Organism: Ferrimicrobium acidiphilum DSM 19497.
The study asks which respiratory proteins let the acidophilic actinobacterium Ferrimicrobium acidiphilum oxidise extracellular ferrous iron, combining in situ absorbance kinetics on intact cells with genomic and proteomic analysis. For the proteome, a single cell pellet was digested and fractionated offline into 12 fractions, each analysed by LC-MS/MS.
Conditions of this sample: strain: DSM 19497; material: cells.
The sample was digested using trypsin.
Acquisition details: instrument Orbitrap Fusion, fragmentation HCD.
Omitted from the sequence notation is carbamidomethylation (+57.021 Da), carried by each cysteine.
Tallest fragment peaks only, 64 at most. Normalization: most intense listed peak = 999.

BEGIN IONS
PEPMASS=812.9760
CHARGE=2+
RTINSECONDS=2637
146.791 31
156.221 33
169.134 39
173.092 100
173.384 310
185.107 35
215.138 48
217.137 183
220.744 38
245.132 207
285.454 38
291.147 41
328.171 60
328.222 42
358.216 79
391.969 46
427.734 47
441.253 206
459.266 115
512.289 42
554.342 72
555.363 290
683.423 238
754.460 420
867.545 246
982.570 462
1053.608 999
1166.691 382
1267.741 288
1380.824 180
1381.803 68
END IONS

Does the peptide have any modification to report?
No reportable modification.

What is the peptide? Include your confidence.
LMLTIADLAQPVIAR
Certainty: 99%

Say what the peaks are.
1053.608 (y10); 982.570 (y9); 754.460 (y7); 1166.691 (y11); 555.363 (y5); 1267.741 (y12); 867.545 (y8); 683.423 (y6); 245.132 (b2); 441.253 (b4-H2O); 217.137 (a2); 1380.824 (y13); 459.266 (b4); 358.216 (b3); 554.342 (b5-H2O); 215.138 (int(LT)); 328.222 (int(LTI))